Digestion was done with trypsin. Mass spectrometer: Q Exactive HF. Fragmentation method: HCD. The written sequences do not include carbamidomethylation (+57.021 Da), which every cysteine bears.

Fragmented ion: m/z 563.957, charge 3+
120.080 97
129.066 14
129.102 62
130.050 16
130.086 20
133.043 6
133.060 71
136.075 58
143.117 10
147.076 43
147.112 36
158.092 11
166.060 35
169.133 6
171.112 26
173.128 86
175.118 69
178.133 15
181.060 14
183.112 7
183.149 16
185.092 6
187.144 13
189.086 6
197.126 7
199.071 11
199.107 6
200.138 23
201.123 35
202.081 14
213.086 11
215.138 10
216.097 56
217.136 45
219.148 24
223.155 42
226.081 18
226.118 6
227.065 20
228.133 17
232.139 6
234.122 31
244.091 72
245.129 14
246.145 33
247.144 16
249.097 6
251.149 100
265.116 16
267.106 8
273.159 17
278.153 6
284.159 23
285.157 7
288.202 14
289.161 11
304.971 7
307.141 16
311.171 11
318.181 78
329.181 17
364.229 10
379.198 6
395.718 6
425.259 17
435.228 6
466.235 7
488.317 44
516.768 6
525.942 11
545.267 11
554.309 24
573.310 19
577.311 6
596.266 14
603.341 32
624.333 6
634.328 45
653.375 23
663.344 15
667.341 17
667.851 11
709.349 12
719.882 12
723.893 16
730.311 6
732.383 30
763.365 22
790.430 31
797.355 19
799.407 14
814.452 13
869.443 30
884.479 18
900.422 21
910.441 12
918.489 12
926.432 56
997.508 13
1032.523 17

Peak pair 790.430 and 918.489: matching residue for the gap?
Taking the difference yields 128.059, in agreement with glutamine (Q), residue mass 128.059.

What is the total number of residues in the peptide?
14 residues.

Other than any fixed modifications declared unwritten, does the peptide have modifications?
No modification to report.

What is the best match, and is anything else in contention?
DQLSTLNQHVEHLR
Reliability: 0.99

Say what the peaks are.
{"318.181": "y_5-H2O++", "244.091": "b_2", "175.118": "y_1", "216.097": "a_2", "790.430": "y_6", "554.309": "y_4", "653.375": "y_5", "227.065": "b_2-NH3", "573.310": "y_9++", "226.081": "b_2-H2O", "667.341": "y_11++", "329.181": "a_3", "1032.523": "y_8", "425.259": "y_3", "723.893": "y_12++", "288.202": "y_2", "918.489": "y_7", "158.092": "y_1-NH3", "395.718": "y_6++", "516.768": "y_8++"}

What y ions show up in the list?
y1, y2, y3, y4, y5, y6, y7, y8, y9, y11 and y12.

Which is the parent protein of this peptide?
Undifferentiated embryonic cell transcription factor 1 (Utf1, Q6J1H4), residues 296 to 309.